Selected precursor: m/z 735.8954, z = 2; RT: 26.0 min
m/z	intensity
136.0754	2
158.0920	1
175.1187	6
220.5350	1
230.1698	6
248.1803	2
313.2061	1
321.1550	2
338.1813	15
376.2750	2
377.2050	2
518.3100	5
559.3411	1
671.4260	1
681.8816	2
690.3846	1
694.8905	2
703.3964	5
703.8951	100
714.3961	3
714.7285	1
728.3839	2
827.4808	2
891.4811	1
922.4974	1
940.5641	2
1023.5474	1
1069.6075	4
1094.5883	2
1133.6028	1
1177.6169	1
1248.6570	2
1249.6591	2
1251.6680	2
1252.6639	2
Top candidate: (tmt)-M(ox)ATQTIIEYR
Est. probability: 0.99
Mods: a TMT 6/10/11-plex tag on the N-terminus and oxidation on M1
Calculated mass: 1469.7751 Da
Precursor mass error: +0.8 ppm
Intensity explained: 81%
Neutral mass: 1469.776 Da
Order not shown by the fragments: Q4-I6, I7-E8
Peak assignments:
* 136.0754 = imm(Y)
* 158.0920 = y_1-NH3
* 175.1187 = y_1
* 230.1698 = cleaved tag
* 321.1550 = y_2-NH3
* 338.1813 = y_2
* 377.2050 = b_1
* 703.8951 = parent-CH4SO(2+)
* 714.3961 = b_5-CH4SO
* 827.4808 = b_6-CH4SO
* 891.4811 = b_6
* 922.4974 = y_7
* 940.5641 = b_7-CH4SO
* 1023.5474 = y_8
* 1069.6075 = b_8-CH4SO
* 1094.5883 = y_9
* 1133.6028 = b_8

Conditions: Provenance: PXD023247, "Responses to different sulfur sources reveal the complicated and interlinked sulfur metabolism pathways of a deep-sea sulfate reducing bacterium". The sample comes from Oceanidesulfovibrio marinus. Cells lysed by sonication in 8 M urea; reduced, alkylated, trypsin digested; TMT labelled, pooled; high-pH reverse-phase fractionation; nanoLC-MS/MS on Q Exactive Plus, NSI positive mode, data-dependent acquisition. Sample conditions: run type: fraction series; strain: CS1; material: cells. The digest was prepared with trypsin. How were the spectra acquired? On Q Exactive Plus, using HCD.